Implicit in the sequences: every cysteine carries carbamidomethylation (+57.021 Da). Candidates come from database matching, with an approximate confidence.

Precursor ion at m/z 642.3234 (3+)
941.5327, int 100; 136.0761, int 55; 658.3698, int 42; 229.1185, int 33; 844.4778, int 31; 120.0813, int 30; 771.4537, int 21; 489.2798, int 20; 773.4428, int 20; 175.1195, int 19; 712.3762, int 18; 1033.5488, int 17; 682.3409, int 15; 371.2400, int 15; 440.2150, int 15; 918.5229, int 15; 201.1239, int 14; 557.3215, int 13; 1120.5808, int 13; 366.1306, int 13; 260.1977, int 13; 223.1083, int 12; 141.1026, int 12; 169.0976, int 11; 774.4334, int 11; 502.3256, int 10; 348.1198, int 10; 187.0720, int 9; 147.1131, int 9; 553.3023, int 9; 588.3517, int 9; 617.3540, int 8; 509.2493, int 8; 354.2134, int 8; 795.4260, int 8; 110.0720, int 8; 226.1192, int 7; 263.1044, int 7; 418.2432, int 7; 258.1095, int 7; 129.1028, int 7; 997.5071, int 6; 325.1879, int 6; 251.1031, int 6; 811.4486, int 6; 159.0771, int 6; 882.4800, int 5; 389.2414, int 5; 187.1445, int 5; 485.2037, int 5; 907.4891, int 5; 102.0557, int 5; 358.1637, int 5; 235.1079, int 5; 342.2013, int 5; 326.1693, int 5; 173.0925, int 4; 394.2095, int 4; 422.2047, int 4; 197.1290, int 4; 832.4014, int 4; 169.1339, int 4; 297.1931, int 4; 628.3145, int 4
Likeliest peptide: TLFHEFGFTADAVATAAR
Confidence: fairly high
Mods: none
Molecular formula: C88H129N23O26
Matched intensity: 14%
Bond coverage: 6 of 17
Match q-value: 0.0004
Protein: Transketolase (tkt, A0ABY3Z9W4)
Organism: Streptomyces rimosus
Measured neutral mass: 1923.948 Da
Annotated peaks: [(120.0813, "imm. F"), (489.2798, "y5"), (175.1195, "y1"), (588.3517, "y6"), (110.0720, "imm. H"), (418.2432, "y4"), (187.1445, "a2"), (102.0557, "imm. E"), (197.1290, "b2-H2O"), (832.4014, "b7"), (628.3145, "b5")]

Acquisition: Taxon: Streptomyces rimosus subsp. rimosus. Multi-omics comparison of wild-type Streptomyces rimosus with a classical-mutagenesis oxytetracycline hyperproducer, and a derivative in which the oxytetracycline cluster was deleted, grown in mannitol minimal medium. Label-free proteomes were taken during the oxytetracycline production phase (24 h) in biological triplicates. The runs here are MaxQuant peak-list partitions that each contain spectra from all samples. Sample details: material: cells. Digestion: trypsin. Tandem mass spectra were obtained on Q Exactive HF. Processing: isotope clusters collapsed and converted to charge 1; other peaks left as measured.